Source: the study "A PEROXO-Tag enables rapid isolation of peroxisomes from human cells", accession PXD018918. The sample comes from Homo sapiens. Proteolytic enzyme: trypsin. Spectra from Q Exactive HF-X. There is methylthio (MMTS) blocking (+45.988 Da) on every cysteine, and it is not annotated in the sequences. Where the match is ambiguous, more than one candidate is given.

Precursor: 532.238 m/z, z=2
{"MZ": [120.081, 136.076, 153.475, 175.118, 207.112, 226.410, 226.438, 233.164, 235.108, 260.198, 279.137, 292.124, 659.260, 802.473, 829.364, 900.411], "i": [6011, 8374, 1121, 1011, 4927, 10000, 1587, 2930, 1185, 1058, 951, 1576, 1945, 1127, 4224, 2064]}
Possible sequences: {"YAGLSTCFR": "99%"}
Calculated monoisotopic mass: 1062.4627 Da
Cleavages seen: 5 of 8
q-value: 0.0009
Species: Homo sapiens
Observed mass: 1062.461 Da
Matched peaks: immonium Y = 136.076 | immonium F = 120.081 | a2 = 207.112 | y7 = 829.364 | y8 = 900.411 | y5 = 659.260 | b3 = 292.124 | b2 = 235.108 | y1 = 175.118